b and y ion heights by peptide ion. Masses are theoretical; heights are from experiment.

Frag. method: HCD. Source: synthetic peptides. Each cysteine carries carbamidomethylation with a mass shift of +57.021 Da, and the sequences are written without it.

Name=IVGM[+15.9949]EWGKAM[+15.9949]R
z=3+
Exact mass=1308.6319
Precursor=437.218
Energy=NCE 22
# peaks
175.119/1 y1
213.160/11 b2
270.181/1 b3
289.658/1 y5^2
382.697/1 y6^2
393.191/1 y3
447.219/1 y7^2
520.736/1 y8^2
549.247/100 y9^2
578.308/2 y5
598.781/38 y10^2
764.387/1 y6
893.430/1 y7

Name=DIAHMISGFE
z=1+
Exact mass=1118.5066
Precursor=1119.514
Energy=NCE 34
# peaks
148.060/3 y1
229.118/5 b2
295.129/2 y2
300.155/3 b3
437.214/100 b4
439.182/2 y4
552.266/2 y5
568.255/92 b5
681.339/36 b6
683.307/2 y6
768.371/11 b7
820.366/12 y7
825.392/7 b8
891.403/4 y8
972.461/5 b9

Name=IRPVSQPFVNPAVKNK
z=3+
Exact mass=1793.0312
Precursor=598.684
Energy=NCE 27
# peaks
147.113/5 y1
261.156/5 y2
270.192/7 b2
277.176/2 b5^2
328.708/24 y6^2
341.206/15 b6^2
385.730/17 y7^2
389.251/9 y3
389.732/43 b7^2
435.264/6 y8^2
463.266/32 b8^2
466.314/6 b4
488.319/7 y4
508.798/1 y9^2
512.801/19 b9^2
553.346/9 b5
557.324/41 y10^2
559.356/6 y5
569.822/9 b10^2
618.348/2 b11^2
653.867/3 b12^2
656.409/66 y6
664.870/1 y12^2
681.404/100 b6
703.401/1 b13^2
714.404/1 y13^2
762.930/8 y14^2
767.449/1 b14^2
770.452/51 y7
824.470/2 b15^2
869.520/27 y8
925.525/26 b8
1016.589/5 y9
1024.594/11 b9
1113.641/13 y10
1138.637/9 b10
1306.727/1 b12
1405.795/1 b13

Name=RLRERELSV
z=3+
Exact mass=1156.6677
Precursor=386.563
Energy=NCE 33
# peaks
118.086/100 y1
205.118/70 y2
213.650/35 b3^2
270.192/12 b2
278.172/17 b4^2
318.202/17 y3
356.222/42 b5^2
420.744/24 b6^2
426.294/5 b3
477.286/65 b7^2
501.291/31 y8^2
520.802/10 b8^2
555.336/6 b4
603.346/13 y5
732.389/13 y6

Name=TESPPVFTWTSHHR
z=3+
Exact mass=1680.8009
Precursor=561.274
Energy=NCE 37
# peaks
175.119/85 y1
231.098/100 b2
312.178/33 y2
412.202/10 y6^2
449.237/14 y3
536.260/77 y8^2
536.269/77 y4
634.320/60 y10^2
637.316/51 y5
682.847/71 y11^2
823.396/70 y6
924.443/85 y7
1071.512/98 y8
1170.580/28 y9
1267.633/71 y10

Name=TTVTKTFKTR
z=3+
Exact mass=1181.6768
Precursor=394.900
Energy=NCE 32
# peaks
175.119/19 y1
203.103/9 b2
276.167/16 y2
276.169/16 y4^2
326.692/4 y5^2
390.740/18 y6^2
404.262/19 y3
441.264/45 y7^2
490.798/14 y8^2
541.322/10 y9^2
551.330/43 y4
652.378/100 y5
780.473/35 y6
881.520/25 y7